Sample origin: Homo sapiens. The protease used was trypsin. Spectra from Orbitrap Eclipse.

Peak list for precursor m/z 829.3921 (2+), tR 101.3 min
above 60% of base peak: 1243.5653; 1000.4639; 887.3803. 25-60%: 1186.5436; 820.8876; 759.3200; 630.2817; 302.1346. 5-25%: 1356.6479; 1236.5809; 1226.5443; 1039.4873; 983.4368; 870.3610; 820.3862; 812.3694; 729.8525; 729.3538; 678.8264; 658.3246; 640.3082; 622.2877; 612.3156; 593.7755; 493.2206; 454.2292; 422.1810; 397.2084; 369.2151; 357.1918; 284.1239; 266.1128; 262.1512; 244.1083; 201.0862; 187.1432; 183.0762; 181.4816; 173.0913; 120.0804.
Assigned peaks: 262.1512 -> y2 +SR, 422.1810 -> y3 +C[+57.0215], 493.2206 -> y4 +A, 630.2817 -> y5 +H, 759.3200 -> y6 +E, 887.3803 -> y7 +Q, 1000.4639 -> y8 +L, 1186.5436 -> y9 +W, 593.7755 -> y9²⁺, 1243.5653 -> y10 +G, 622.2877 -> y10²⁺, 1356.6479 -> y11 +L, 678.8264 -> y11²⁺, 729.3538 -> y12²⁺ +T, 201.0862 -> b2 +EA, 302.1346 -> b3 +T, 658.3246 -> b6 +LGW, 870.3610 -> y7-NH3, 983.4368 -> y8-NH3, 1226.5443 -> y10-NH3, 183.0762 -> b2-H2O, 284.1239 -> b3-H2O, 397.2084 -> b4-H2O, 454.2292 -> b5-H2O, 640.3082 -> b6-H2O, 173.0913 -> a2, 820.3862 -> precursor-H2O²⁺, 820.8876 -> precursor-NH3²⁺, 244.1083 -> int GW, 357.1918 -> int LGW, 729.8525 -> y12²⁺ iso1
Sequence: EATLGWLQEHAC[+57.0215]SR
Probability correct: 99%
Modified residues: carbamidomethylation on C12
Molecular formula: C70H108N22O23S
Error: +1.1 ppm
Intensity explained: 91%
Bond coverage: 11 of 13
Protein: Leucine--tRNA ligase, cytoplasmic (LARS1, Q9P2J5)
Protein positions: 562-575
Taxon: Homo sapiens
Neutral mass: 1656.770 Da
Peptide ends: one end was not made by the enzyme
Order not shown by the fragments: E1-A2, S13-R14